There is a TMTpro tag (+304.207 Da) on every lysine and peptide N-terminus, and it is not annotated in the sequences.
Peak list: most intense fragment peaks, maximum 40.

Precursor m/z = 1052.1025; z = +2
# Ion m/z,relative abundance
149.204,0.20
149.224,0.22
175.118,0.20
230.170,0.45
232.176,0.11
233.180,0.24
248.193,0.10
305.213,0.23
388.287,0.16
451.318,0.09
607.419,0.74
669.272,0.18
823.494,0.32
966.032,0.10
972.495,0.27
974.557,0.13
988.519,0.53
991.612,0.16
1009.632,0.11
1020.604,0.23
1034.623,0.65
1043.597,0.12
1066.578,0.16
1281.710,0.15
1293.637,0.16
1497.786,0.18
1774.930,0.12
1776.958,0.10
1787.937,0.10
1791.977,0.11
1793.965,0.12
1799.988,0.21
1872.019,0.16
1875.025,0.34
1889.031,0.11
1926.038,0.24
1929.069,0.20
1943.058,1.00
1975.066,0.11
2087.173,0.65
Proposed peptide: GKNENESEKR [highly likely]
PTMs: only the fixed ones
Formula: C70[13C]21H154N20[15N]6O29
Precursor mass error: +0.1 ppm
Cleavages seen: 4 of 9
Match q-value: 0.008
Neutral mass: 2102.190 Da
Matched peaks: [(175.118, "y1"), (607.419, "y2"), (823.494, "y4"), (1066.578, "y6"), (1929.069, "b9"), (305.213, "whole tag")]

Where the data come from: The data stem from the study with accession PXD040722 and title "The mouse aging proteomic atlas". The analysed material came from Mus musculus. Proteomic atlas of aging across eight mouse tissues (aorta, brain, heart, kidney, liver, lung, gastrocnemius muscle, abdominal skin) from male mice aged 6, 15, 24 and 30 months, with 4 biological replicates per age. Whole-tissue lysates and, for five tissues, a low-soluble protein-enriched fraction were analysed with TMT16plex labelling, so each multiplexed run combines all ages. Conditions of this sample: strain: C57BL/6J; genotype: wild type; mixed in run: ages 6, 15, 24 and 30 months. The proteins were cleaved with trypsin. The mass spectrometer was Orbitrap Fusion Lumos.